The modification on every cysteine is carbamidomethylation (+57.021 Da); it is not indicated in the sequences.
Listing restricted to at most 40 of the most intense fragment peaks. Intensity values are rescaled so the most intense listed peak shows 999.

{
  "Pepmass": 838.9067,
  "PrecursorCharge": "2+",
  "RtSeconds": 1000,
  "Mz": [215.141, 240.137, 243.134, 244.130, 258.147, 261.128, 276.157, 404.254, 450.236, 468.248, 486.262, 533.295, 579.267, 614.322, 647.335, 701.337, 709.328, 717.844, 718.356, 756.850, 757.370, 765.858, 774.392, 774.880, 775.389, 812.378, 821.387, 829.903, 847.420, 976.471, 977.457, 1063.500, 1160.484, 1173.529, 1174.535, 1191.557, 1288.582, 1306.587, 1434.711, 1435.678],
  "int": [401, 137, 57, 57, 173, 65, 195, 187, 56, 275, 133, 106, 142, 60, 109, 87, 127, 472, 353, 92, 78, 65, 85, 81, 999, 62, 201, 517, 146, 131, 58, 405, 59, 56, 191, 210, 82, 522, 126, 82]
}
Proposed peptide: EIKDQSEEANEKEK
Reliability: 99%
Modifications: none
Monoisotopic mass: 1675.7901 Da
Backbone bonds with an ion: 12 of 13
Measured neutral mass: 1675.799 Da
Order taken from the database: E8-A9
Fragment matches: 215.141: a2, 243.134: b2, 244.130: int KD, 258.147: y2-H2O, 276.157: y2, 404.254: y3, 468.248: b4-H2O, 486.262: b4, 533.295: y4, 614.322: b5, 647.335: y5, 701.337: b6, 709.328: y12-NH3^2, 717.844: y12^2, 756.850: b13-H2O^2, 765.858: b13^2, 774.392: y13^2, 812.378: b7-H2O, 829.903: parent-H2O^2, 847.420: y7, 976.471: y8, 1063.500: y9, 1173.529: y10-H2O, 1174.535: y10-NH3, 1191.557: y10, 1288.582: y11-H2O, 1306.587: y11

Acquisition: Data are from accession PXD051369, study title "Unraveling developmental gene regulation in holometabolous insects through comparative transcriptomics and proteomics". Origin (species): Bombyx mori. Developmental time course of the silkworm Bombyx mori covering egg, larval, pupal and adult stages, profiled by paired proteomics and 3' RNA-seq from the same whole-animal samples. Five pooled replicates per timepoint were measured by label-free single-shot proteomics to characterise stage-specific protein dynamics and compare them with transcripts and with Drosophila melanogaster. Experimental condition: material: whole animal; time: egg, freshly laid (white); stage: egg. The protease used was trypsin. The mass spectrometer used was Orbitrap Exploris 480, with HCD as the fragmentation method.